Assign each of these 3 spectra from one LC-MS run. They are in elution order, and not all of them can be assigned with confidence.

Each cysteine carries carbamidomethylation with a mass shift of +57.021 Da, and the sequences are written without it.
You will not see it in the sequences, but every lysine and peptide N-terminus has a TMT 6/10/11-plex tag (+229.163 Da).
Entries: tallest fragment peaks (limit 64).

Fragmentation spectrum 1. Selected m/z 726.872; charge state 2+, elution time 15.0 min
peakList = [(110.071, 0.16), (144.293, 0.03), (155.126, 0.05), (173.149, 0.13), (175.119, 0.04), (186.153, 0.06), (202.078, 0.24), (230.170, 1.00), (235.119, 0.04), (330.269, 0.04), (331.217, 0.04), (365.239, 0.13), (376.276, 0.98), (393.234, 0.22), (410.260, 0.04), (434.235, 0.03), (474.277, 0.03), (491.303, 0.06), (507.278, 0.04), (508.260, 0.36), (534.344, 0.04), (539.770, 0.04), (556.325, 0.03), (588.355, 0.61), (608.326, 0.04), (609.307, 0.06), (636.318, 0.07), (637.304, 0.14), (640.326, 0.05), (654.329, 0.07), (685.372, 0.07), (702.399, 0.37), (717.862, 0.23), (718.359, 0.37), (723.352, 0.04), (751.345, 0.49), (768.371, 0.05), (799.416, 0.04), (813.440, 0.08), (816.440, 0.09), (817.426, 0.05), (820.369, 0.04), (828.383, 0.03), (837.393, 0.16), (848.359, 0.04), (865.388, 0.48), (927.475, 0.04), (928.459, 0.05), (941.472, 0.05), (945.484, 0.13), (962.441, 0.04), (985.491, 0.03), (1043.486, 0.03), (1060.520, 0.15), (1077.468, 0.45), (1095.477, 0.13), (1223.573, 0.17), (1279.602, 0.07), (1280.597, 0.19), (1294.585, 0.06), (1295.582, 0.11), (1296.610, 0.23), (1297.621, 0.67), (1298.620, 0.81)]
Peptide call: YN[+0.9840]ENNPDK, very high
Share of listed intensity explained: 63%
Fragment ions: 230.170 is cleaved tag, 365.239 is a1, 376.276 is y1, 393.234 is b1, 474.277 is y2-NH3, 491.303 is y2, 508.260 is b2, 588.355 is y3, 609.307 is a3, 637.304 is b3, 685.372 is y4-NH3, 702.399 is y4, 717.862 is p-H2O^2+, 718.359 is p-NH3^2+, 723.352 is a4, 751.345 is b4, 799.416 is y5-NH3, 816.440 is y5, 837.393 is a5, 848.359 is b5-NH3, 865.388 is b5, 927.475 is y6-H2O, 928.459 is y6-NH3, 945.484 is y6, 962.441 is b6, 1043.486 is y7-NH3, 1060.520 is y7, 1077.468 is b7

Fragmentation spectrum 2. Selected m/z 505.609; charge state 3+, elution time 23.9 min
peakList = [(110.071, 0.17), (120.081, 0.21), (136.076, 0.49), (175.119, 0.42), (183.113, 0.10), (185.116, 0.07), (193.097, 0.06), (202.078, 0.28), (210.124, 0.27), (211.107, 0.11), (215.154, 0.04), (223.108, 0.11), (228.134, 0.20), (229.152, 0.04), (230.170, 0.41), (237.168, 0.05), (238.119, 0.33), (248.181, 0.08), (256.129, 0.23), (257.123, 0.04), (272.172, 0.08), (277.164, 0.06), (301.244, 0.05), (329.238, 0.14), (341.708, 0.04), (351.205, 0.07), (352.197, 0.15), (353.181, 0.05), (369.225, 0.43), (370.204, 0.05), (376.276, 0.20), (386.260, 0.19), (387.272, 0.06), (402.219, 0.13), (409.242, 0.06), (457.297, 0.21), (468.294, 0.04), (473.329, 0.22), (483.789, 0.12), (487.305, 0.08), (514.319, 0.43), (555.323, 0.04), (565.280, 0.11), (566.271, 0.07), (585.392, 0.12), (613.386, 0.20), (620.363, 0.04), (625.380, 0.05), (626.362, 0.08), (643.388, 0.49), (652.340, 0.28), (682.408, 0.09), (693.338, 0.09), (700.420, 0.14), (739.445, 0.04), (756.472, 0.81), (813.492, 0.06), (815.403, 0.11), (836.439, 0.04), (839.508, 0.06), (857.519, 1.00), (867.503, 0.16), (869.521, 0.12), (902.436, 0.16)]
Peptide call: VQGVSYD[-18.0106]SVPPR, high / VQGVSYDS[-18.0106]VPPR, very low
The doubt is over which residue is modified.
Share of listed intensity explained: 37%
Fragment ions, assuming the first: 136.076 is Y immonium, 175.119 is y1, 185.116 is y3^2+, 230.170 is cleaved tag, 272.172 is y2, 301.244 is a1, 329.238 is b1, 352.197 is y3-NH3, 369.225 is y3, 457.297 is b2, 468.294 is y4, 514.319 is b3, 555.323 is y5, 585.392 is a4, 613.386 is b4, 652.340 is y6, 682.408 is b5-H2O, 700.420 is b5, 815.403 is y7, 902.436 is y8

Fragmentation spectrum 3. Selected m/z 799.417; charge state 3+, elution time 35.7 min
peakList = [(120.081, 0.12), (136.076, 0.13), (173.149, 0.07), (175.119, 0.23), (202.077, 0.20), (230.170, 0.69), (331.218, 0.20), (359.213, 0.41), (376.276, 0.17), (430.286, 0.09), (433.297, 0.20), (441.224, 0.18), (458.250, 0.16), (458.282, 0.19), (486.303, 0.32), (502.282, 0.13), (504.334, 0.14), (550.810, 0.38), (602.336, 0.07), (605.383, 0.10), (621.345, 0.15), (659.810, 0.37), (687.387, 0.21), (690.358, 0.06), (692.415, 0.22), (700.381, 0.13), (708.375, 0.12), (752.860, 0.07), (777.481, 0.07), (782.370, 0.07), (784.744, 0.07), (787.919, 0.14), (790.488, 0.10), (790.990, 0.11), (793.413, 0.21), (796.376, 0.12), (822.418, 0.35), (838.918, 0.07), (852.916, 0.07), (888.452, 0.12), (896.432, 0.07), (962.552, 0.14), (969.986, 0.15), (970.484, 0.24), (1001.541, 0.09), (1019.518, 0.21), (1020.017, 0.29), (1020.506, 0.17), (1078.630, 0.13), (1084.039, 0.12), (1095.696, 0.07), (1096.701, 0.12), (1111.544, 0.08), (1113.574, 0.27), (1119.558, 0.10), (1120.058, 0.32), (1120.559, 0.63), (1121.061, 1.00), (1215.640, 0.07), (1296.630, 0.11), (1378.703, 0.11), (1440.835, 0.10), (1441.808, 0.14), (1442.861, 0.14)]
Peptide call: none found

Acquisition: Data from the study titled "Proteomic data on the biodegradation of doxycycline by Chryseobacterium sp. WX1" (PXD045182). Organism: Chryseobacterium sp. P567. Experimental condition: strain: WX1; material: cells; time: 24 h; medium: doxycycline degradation medium. The protein sample was treated with trypsin for digestion. Spectra from Orbitrap Exploris 480, fragmentation method HCD.